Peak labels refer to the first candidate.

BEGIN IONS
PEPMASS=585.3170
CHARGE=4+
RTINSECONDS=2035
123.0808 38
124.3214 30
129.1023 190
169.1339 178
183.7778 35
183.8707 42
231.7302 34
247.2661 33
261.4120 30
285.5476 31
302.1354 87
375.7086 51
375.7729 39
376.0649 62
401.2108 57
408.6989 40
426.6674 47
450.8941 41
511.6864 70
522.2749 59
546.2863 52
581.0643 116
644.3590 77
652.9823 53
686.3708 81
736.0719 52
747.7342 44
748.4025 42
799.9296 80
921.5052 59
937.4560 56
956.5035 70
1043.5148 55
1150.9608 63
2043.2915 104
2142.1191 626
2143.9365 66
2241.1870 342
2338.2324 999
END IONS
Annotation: 302.1354 (y3) | 401.2108 (y8²⁺) | 522.2749 (y10²⁺) | 686.3708 (y13²⁺) | 2142.1191 (y19) | 2241.1870 (y20) | 747.7342 (y20³⁺) | 644.3590 (b5) | 169.1339 (a2) | 581.0643 (precursor-NH3⁴⁺) | 2338.2324 (precursor)
Ranking:
#1 PVYRQPPESLKLEAGDKKPDA | fairly confident, 90%
Chemical formula: C104H168N28O33; Monoisotopic mass: 2337.2329 Da; Precursor mass error: +2.6 ppm; Residues the ladder does not order: Y3-Q5, P6-E8, S9-K11, L12-E13, A14-K18, P19-A21

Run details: Organism: Homo sapiens. Peptides analyzed as is, no protease digest.